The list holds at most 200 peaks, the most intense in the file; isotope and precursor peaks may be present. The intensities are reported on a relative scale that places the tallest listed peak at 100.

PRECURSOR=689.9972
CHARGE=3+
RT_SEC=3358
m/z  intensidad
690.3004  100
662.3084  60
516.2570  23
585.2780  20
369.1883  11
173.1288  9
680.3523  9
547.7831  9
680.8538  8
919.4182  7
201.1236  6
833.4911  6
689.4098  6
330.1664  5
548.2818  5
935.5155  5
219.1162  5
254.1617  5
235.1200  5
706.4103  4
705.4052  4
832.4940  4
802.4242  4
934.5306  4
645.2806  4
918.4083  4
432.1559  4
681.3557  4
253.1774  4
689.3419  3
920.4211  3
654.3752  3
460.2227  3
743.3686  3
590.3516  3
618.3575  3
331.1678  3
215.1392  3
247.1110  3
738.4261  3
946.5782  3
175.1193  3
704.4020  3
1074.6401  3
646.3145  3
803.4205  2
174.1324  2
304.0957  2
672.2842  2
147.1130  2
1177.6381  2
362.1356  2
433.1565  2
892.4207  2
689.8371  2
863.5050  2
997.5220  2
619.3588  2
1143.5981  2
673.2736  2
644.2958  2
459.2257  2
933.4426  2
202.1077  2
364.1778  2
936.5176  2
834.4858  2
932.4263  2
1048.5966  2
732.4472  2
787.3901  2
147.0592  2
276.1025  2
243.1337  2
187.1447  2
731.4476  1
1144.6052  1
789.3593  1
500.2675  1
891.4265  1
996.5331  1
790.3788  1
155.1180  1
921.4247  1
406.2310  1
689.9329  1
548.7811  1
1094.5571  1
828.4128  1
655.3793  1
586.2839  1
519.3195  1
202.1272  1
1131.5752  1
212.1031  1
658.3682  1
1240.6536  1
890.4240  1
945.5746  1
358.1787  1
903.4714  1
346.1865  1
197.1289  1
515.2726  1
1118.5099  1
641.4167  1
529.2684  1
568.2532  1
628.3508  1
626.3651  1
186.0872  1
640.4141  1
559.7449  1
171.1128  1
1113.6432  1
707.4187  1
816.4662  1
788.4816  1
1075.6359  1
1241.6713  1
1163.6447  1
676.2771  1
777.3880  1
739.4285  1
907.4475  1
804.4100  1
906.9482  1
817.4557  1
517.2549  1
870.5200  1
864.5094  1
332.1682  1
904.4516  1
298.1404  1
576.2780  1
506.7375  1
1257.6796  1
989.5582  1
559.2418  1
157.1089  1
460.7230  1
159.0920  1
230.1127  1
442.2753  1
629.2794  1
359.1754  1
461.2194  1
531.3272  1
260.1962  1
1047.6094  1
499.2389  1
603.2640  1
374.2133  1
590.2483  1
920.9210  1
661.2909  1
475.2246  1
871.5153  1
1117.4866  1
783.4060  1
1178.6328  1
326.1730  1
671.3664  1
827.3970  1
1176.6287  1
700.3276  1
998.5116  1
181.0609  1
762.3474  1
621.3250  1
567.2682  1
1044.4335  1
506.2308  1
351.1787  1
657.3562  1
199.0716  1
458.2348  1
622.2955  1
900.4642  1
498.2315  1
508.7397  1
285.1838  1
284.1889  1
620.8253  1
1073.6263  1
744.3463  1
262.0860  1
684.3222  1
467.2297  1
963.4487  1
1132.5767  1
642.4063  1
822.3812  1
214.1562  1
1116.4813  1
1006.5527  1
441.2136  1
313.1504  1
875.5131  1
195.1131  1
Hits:
* M[+15.9949]VVDEATSDDNSVVALSTAK 0.90
Molecular formula: C84H142N22O36S
Theoretical neutral mass: 2066.9678 Da
Backbone bonds with an ion: 10 of 19
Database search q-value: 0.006
Protein match: Uncharacterized protein (Esi_0010_0010, D8LBW0)
Residues: 26-45
Fragment annotation: 147.11 (y1), 201.12 (y2-NH3), 202.13 (y2-NH3 13C), 219.12 (a2), 247.11 (b2), 406.23 (y4), 519.32 (y5), 590.25 (b5), 590.35 (y6), 661.29 (b6), 684.32 (precursor-NH3+++), 788.48 (y8), 875.51 (y9), 989.56 (y10)

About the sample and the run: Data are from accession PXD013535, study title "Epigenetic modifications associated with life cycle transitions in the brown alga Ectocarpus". Sample species: Ectocarpus siliculosus. Experimental condition: strain: Ec32; material: histones from isolated nuclei; extract: acid-extracted histones, SDS-PAGE gel band, protease digest. Peptides were generated by digestion with trypsin. Fragmentation by HCD; spectra measured on Q Exactive HF-X.